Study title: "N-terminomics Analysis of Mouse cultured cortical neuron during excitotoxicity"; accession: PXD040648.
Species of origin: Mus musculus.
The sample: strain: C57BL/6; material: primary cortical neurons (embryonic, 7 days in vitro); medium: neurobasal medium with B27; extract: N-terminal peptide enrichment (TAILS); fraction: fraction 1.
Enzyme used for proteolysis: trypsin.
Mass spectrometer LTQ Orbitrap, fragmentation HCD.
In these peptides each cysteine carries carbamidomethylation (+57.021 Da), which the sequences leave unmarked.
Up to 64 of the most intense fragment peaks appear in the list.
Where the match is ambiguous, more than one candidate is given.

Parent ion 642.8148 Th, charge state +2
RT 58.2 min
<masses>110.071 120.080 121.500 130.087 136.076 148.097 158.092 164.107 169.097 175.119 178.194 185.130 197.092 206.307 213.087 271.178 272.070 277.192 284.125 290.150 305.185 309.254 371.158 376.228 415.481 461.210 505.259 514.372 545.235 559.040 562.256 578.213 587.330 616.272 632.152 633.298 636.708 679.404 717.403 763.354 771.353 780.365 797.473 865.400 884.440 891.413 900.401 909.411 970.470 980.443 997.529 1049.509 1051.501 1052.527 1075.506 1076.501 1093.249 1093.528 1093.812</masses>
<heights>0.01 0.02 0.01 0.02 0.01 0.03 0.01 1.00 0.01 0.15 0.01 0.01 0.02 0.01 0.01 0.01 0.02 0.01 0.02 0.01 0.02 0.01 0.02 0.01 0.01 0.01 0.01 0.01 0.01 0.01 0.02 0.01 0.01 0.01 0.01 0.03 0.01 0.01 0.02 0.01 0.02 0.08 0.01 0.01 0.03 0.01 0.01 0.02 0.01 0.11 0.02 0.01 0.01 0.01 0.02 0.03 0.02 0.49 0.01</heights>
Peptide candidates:
#1 (me2)-YLAEFATGNDR (probable, 90%)
Calculated monoisotopic mass: 1283.6146 Da | Error: +0.3 ppm | Cleavages seen: 9 of 10 | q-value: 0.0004 | Protein: 14-3-3 protein epsilon (Ywhae, P62259) | Species: Mus musculus | Order not shown by the fragments: G8-N9
Labelled peaks:
y1 175.119
y2 290.150
y4 461.210
y5 562.256
y6 633.298
y7 780.365
y8 909.411
y9 980.443
y10 1093.528
b2 305.185
b3 376.228
b4 505.259
y1-NH3 158.092
y5-NH3 545.235
y6-NH3 616.272
y8-H2O 891.413
y10-H2O 1075.506
y10-NH3 1076.501
a1 164.107
a2 277.192
internal-LA 185.130
imm. F 120.080
imm. Y 136.076